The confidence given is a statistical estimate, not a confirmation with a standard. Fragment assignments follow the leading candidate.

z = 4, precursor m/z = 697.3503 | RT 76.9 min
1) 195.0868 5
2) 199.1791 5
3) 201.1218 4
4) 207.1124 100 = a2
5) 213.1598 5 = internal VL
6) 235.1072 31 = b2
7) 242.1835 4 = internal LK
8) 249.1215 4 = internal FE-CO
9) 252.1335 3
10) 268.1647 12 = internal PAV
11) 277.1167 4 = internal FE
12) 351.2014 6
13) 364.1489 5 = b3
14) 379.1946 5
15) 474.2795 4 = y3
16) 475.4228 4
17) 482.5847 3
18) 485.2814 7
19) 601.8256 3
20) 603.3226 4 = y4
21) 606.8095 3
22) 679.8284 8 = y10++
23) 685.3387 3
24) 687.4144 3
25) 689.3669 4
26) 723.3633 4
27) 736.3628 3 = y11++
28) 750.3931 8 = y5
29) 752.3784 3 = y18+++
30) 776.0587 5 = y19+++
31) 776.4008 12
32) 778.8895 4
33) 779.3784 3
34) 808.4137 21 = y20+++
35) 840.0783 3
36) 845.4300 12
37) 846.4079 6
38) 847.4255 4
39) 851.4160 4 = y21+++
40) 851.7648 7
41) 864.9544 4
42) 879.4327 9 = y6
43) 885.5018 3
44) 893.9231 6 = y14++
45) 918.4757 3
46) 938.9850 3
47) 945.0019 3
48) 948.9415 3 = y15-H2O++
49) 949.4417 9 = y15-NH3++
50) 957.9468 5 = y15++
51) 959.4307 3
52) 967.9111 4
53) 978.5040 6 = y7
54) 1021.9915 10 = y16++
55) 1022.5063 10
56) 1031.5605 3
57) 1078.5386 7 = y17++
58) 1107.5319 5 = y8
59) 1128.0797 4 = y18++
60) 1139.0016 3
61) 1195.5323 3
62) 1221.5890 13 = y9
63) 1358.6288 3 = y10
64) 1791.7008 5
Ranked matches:
  SFEPAVLKQGEEIHNEVEFEWLR | very strong
Modified residues: none | Monoisotopic mass: 2785.3711 Da | Share of listed intensity explained: 66% | Bonds covered: 17 of 22 | From protein: Alpha-ketoglutarate-dependent dioxygenase FTO (FTO, Q9C0B1) | Position in protein: 358-380 | Organism: Homo sapiens | Measured neutral mass: 2785.372 Da

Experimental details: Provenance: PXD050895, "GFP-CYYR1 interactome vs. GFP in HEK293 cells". The analysed material came from Homo sapiens. The sample: strain: HEK293; material: cell lysate; extract: GFP-Trap affinity pull-down. Protein digestion was performed with trypsin. Acquisition: HCD on Q Exactive HF-X.